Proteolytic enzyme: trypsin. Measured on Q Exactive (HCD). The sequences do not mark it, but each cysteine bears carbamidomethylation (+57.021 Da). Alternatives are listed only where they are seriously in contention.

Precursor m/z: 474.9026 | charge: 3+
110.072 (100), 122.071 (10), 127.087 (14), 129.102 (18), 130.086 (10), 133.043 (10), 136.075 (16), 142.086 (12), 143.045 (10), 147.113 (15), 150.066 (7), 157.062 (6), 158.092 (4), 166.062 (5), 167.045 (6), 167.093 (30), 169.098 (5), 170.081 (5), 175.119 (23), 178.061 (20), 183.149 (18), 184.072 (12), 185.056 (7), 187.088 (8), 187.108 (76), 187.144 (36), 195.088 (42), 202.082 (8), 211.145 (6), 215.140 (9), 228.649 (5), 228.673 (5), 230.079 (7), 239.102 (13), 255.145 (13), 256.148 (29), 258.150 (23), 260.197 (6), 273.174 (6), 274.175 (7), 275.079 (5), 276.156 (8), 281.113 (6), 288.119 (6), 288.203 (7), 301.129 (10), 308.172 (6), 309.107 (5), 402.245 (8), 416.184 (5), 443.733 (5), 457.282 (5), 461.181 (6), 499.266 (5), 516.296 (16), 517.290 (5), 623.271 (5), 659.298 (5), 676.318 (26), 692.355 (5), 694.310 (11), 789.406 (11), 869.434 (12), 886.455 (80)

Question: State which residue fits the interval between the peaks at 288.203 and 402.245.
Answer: The peaks are 114.042 apart, matching asparagine (N) with residue mass 114.043.

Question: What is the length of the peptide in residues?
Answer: Residues: 12.

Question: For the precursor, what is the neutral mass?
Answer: Evaluating 3 × (m/z − 1.00728) gives 1421.686 Da.

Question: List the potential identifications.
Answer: NDLGHPLCNNLR (confident, 99%)

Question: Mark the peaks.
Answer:
110.072 immonium H
133.043 immonium C(cam)
158.092 y1-17
175.119 y1
202.082 a2
230.079 b2
288.203 y2
308.172 int LGH
402.245 y3
443.733 y7(2+)
499.266 y4-17
516.296 y4
659.298 y5-17
676.318 y5
789.406 y6
869.434 y7-17
886.455 y7